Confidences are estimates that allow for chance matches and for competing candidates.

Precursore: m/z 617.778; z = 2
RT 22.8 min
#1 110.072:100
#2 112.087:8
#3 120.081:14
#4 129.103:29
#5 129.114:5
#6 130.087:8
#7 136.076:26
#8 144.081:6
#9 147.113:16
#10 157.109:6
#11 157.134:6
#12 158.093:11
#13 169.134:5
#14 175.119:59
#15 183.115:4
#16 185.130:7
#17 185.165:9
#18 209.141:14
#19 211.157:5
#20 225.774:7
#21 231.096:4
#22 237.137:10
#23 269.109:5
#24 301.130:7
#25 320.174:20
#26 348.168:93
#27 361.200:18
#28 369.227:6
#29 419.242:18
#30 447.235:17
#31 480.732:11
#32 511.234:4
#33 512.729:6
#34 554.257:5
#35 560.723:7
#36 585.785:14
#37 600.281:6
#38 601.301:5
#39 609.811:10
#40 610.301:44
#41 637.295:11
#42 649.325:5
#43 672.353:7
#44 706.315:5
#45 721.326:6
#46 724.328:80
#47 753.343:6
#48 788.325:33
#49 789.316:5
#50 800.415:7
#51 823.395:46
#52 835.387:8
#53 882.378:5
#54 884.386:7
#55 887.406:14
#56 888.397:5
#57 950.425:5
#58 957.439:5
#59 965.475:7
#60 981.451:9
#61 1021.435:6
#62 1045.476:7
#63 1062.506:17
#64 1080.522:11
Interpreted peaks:
175.119: y1
554.257: y4
788.325: y6
512.729: y8(2+)
348.168: b3
447.235: b4
157.109: y1-H2O
158.093: y1-NH3
637.295: y5-CH4SO
724.328: y6-CH4SO
823.395: y7-CH4SO
480.732: y8-CH4SO(2+)
183.115: a2
320.174: a3
419.242: a4
585.785: precursor-CH4SO(2+)
110.072: Imm-H
112.087: Imm-R-NH3
129.114: Imm-R
136.076: Imm-Y
Leading candidate: (-17.03)-QVHVSM(+15.99)EYSR
Probability correct: 0.95
Mods: cyclisation to pyroglutamate on the N-terminus and oxidation on M6 | Elemental formula: C52H79N15O18S | Bond coverage: 5 of 9 | Stretches of unproven order: Q1-V2, S5-M6, E7-S9

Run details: The sample was digested using trypsin. Fragmentation used: HCD.